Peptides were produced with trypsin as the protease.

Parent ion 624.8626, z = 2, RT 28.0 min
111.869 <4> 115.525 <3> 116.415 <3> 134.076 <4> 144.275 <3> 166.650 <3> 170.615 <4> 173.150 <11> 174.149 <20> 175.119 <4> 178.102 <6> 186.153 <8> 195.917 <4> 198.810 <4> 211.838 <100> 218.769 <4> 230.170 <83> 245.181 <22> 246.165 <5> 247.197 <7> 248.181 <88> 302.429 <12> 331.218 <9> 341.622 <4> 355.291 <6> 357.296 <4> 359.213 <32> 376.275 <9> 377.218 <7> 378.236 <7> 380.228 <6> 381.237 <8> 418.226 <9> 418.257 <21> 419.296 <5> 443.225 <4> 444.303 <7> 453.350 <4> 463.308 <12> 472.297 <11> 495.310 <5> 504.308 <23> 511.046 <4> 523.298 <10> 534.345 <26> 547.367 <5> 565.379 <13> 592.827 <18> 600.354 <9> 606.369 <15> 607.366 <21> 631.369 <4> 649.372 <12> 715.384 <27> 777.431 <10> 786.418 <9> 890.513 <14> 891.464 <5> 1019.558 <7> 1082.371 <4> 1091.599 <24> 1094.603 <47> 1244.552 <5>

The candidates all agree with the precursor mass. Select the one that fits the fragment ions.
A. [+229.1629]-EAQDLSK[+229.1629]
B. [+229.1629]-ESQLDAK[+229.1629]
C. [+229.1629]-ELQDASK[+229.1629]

The answer is C, [+229.1629]-ELQDASK[+229.1629]. Match counts for b and y ions: 5 for A, 3 for B and 11 for C.

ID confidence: high
What each peak is:
* 230.170 = cleaved tag
* 331.218 = a1
* 359.213 = b1
* 376.275 = y1
* 444.303 = a2
* 463.308 = y2
* 472.297 = b2
* 534.345 = y3
* 600.354 = b3
* 649.372 = y4
* 715.384 = b4
* 777.431 = y5
* 786.418 = b5
* 890.513 = y6